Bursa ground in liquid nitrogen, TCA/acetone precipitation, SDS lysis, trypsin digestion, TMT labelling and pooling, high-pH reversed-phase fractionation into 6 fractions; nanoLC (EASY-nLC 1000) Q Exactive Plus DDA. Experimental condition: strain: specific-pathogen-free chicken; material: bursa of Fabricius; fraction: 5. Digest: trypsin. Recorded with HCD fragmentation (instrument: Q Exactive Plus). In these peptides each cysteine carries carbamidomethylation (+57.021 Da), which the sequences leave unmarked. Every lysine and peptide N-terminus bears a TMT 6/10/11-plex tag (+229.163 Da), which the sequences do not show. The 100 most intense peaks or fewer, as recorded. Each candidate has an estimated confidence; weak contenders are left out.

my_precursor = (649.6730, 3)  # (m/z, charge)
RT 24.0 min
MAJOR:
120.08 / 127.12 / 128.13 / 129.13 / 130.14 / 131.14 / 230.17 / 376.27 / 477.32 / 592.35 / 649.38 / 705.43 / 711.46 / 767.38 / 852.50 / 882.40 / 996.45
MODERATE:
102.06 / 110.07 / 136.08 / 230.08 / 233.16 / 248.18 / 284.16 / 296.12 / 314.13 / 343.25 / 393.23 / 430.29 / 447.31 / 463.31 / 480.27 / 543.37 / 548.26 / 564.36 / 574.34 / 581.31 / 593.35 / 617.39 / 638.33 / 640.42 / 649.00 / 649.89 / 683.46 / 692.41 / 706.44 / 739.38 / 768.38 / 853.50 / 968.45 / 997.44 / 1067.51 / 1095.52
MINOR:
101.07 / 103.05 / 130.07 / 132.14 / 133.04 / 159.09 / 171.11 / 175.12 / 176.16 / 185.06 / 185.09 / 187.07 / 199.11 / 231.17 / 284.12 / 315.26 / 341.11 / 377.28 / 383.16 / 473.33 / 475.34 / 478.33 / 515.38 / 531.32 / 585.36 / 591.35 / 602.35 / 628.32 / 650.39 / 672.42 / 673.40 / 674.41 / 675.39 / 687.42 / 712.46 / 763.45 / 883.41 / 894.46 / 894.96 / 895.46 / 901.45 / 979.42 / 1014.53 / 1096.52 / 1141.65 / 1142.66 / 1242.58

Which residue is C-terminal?
That is lysine (K).

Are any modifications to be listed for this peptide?
Yes. Modification entry: deamidation on N6.

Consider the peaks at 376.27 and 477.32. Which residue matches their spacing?
With a residue mass of 101.05, threonine (T) matches the gap of 101.05.

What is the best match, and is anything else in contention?
* YSTGEN(deam)NVFIDTK: highly likely

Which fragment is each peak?
  376.27 y1
  477.32 y2
  592.35 y3
  705.43 y4
  852.50 y5
  393.23 b1
  480.27 b2
  581.31 b3
  638.33 b4
  767.38 b5
  882.40 b6
  996.45 b7
  1095.52 b8
  1242.58 b9
  574.34 y3-H2O
  687.42 y4-H2O
  979.42 b7-NH3
  739.38 a5
  968.45 a7
  1067.51 a8
  187.07 int(GE)
  230.08 int(N(deam)N)
  102.06 Imm-E
  120.08 Imm-F
  136.08 Imm-Y
  230.17 tag ion
  127.12 tag reporter
  128.13 tag reporter
  129.13 tag reporter
  130.14 tag reporter
  131.14 tag reporter
  132.14 tag reporter+i
  231.17 tag ion+i
  377.28 y1+i
  478.33 y2+i
  593.35 y3+i
  706.44 y4+i
  768.38 b5+i
  853.50 y5+i
  883.41 b6+i
  997.44 b7+i
  1096.52 b8+i

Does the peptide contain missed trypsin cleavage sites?
Zero missed sites.